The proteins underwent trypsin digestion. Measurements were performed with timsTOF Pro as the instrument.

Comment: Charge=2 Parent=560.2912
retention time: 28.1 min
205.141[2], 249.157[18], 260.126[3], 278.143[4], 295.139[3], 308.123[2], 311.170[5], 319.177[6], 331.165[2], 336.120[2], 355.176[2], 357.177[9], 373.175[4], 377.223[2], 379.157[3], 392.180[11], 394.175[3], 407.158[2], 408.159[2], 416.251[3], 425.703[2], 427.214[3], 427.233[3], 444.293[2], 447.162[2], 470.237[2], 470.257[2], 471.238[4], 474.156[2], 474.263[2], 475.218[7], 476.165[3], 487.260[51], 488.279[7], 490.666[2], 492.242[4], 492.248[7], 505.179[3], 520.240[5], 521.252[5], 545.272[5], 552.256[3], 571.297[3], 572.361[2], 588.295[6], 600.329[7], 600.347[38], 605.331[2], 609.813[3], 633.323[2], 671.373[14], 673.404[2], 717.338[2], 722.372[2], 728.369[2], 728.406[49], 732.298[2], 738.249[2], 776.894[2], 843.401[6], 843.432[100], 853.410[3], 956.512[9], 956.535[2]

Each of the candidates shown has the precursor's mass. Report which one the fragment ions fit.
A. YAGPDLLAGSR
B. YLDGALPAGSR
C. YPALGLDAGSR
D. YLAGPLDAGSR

Candidate B: YLDGALPAGSR. b and y ions with a match: 2 for A, 10 for B, 2 for C and 3 for D.

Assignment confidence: 0.99
Assignments: 319.177 = y3; 487.260 = y5; 600.347 = y6; 671.373 = y7; 728.406 = y8; 843.432 = y9; 956.512 = y10; 392.180 = b3; 520.240 = b5; 633.323 = b6; 470.237 = y5-NH3; 249.157 = a2; 492.242 = a5; 605.331 = a6; 357.177 = internal LDGA